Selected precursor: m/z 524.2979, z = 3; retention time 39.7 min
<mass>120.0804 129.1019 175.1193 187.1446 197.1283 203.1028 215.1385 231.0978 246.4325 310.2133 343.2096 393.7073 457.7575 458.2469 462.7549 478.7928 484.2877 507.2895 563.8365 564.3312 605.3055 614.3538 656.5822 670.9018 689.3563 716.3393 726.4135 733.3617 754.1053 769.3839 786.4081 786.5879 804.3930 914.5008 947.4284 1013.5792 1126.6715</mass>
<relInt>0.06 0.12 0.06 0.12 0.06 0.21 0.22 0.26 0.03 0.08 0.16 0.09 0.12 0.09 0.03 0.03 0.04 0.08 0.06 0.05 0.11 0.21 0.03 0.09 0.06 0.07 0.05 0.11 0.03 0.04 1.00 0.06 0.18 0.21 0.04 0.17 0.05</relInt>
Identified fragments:
y1 +R 175.12
y6 689.36
y7 +P 786.41
y7^2 393.71
y8 +K 914.50
y8^2 457.76
y9 +V 1013.58
y9^2 507.29
y10 +I 1126.67
y10^2 563.84
y11^2 +T 614.35
y12^2 +I 670.90
b2 +TE 231.10
y7-NH3 769.38
y13-H2O^2 726.41
a2 203.10
IT-CO internal 187.14
IT-H2O internal 197.13
IT internal 215.14
Potential peptides:
1) TEITIVKPQESGLR [very strong, 99%]
Monoisotopic mass: 1569.8726 Da | Precursor mass error: -0.5 ppm | Bond coverage: 8 of 13 | Measured neutral mass: 1569.872 Da

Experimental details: The sample was obtained from Rattus norvegicus. The proteins had been digested by trypsin. Peptides were fragmented with HCD and the spectra were recorded on Orbitrap Exploris 480.